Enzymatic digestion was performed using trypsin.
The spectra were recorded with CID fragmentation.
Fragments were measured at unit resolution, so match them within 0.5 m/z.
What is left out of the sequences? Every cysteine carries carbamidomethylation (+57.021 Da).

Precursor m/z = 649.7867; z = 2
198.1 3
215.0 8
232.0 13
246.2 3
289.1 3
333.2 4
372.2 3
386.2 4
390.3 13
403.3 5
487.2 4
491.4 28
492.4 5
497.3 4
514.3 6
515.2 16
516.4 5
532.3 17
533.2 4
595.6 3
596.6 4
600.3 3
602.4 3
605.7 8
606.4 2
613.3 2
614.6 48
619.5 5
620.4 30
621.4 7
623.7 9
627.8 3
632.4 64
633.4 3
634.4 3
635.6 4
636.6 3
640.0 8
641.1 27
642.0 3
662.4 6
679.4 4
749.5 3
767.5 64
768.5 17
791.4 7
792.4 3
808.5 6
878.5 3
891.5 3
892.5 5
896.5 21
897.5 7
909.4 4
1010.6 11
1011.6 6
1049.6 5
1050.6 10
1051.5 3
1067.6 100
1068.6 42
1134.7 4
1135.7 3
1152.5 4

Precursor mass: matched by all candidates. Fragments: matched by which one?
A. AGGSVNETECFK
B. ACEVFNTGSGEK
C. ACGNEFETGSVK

C, ACGNEFETGSVK.

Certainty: high, 99%
Matched peaks:
232.0	b(2)
246.2	y(2)
289.1	b(3)
333.2	y(3)
372.2	y(4)-H2O
386.2	b(4)-NH3
390.3	y(4)
403.3	b(4)
491.4	y(5)
492.4	y(5) iso1
514.3	b(5)-H2O
515.2	b(5)-NH3
516.4	b(5)-NH3 iso1
532.3	b(5)
533.2	b(5) iso1
602.4	y(6)-H2O
614.6	y(11)++
620.4	y(6)
621.4	y(6) iso1
641.1	prec-H2O++
662.4	b(6)-NH3
679.4	b(6)
749.5	y(7)-H2O
767.5	y(7)
768.5	y(7) iso1
791.4	b(7)-NH3
792.4	b(7)-NH3 iso1
808.5	b(7)
878.5	y(8)-H2O
896.5	y(8)
897.5	y(8) iso1
909.4	b(8)
1010.6	y(9)
1011.6	y(9) iso1
1049.6	y(10)-H2O
1050.6	y(10)-NH3
1051.5	y(10)-NH3 iso1
1067.6	y(10)
1068.6	y(10) iso1
1152.5	b(11)